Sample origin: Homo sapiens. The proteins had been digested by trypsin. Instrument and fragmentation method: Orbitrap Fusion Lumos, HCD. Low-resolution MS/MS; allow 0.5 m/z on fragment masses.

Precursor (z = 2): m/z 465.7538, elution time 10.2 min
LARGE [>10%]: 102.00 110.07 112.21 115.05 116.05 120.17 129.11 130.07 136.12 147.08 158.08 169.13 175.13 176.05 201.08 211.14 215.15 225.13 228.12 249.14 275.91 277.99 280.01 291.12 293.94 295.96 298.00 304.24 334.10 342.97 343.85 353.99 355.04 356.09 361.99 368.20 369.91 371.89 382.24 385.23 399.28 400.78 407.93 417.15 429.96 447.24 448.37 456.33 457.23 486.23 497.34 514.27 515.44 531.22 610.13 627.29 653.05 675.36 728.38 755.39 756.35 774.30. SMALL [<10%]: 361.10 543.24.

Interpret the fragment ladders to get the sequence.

Neutral mass 929.493 Da (precursor m/z 465.7538, 2+).

y series from the C-terminal end, starting value H2O + H+ (19.018):
y1 175.13: +156.11 = R
y2 304.24: +129.11 = E
y3 417.15: +112.91 = L/I
y5 675.36: +258.21 = a mass that would fit E + E
y6 774.30: +98.94 = V
Step from the final y ion to the whole peptide (MH+): 156.20 = R

b series from the N-terminal end, starting value H+ (1.007):
b? 385.23: +384.22 = a stretch of undetermined residues
b? 514.27: +129.04 = E
b? 627.29: +113.02 = L/I
b? 756.35: +129.06 = E
Interval from the last b ion to the full peptide (MH+ less H2O): 156.14 = R

From b 385.23, y 675.36 and the neutral mass: 129.08 = E

The spectrum matches RVEELER, whose calculated mass is 929.493 Da. The mass differences alone cannot distinguish L from I.

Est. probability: 98%
Fragment assignments: 175.13: y1 | 304.24: y2 | 417.15: y3 | 675.36: y5 | 774.30: y6 | 385.23: b3 | 514.27: b4 | 627.29: b5 | 756.35: b6 | 158.08: y1-NH3 | 368.20: b3-NH3 | 129.11: a1 | 228.12: a2